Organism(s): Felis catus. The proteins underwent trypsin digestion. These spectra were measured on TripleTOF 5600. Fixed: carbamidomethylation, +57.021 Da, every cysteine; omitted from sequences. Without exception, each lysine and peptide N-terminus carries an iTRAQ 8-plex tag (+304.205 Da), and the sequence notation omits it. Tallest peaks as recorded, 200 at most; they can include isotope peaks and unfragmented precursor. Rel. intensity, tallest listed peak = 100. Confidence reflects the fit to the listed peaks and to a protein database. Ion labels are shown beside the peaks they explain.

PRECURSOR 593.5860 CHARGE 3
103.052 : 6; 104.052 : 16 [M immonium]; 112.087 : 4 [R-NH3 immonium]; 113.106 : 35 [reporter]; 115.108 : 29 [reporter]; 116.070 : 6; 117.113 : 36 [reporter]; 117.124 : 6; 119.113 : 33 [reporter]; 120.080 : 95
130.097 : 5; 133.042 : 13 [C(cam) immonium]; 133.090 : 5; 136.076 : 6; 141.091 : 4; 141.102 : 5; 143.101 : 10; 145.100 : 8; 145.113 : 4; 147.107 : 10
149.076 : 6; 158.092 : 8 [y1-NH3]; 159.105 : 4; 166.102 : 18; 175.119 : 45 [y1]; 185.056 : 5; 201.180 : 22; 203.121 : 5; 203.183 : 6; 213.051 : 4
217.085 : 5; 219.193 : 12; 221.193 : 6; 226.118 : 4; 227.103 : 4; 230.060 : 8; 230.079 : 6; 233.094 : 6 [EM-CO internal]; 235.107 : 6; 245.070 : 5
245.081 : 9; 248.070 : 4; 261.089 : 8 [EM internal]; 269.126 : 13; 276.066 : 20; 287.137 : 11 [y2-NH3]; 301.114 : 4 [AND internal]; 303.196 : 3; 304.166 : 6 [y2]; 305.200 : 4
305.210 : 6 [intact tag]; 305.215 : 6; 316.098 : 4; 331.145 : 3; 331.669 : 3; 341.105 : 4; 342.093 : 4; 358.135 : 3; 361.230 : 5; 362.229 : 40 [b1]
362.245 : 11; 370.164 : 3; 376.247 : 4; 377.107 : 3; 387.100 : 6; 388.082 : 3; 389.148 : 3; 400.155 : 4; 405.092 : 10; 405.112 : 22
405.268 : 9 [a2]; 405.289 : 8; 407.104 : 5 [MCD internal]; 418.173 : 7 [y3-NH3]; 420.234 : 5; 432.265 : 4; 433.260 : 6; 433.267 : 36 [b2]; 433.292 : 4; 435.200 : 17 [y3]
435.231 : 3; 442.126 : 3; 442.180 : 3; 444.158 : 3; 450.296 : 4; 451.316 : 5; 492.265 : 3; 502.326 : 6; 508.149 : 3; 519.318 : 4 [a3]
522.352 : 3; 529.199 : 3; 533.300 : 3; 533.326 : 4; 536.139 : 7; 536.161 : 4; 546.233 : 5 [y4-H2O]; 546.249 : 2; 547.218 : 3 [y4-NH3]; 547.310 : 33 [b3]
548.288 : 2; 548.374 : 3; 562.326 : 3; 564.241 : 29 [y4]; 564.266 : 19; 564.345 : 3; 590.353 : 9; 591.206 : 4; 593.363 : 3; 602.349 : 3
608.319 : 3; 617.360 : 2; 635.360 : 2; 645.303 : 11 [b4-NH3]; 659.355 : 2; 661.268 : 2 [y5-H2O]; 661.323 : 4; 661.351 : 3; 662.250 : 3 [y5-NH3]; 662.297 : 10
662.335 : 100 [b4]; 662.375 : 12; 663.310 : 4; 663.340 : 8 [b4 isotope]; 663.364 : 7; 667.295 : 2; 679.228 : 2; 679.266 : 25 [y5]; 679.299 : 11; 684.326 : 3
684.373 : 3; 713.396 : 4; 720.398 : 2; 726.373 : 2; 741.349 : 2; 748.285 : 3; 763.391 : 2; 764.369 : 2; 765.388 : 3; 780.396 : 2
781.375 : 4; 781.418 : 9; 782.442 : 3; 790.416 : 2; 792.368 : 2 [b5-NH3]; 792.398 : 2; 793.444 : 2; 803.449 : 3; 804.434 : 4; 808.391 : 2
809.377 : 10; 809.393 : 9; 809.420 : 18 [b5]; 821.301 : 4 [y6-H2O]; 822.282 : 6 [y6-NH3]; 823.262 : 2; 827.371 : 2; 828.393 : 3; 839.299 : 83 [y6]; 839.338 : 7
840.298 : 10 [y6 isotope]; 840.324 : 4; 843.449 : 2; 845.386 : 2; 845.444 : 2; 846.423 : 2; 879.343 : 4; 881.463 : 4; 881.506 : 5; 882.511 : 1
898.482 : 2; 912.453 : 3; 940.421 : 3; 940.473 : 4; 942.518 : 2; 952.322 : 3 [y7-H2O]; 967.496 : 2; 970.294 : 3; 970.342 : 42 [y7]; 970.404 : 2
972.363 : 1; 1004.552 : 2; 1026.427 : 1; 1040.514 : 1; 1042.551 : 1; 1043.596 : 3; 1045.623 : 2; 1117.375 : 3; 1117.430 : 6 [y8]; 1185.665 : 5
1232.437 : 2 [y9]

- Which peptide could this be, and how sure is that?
  GANDFMCDEMER [secure]

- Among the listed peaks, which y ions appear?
  y1, y2, y3, y4, y5, y6, y7, y8 and y9.

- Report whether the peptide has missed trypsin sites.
  No, none.

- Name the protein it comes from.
  T-complex protein 1 subunit alpha (TCP1, A0ABI7Z4U7), residues 393 to 404.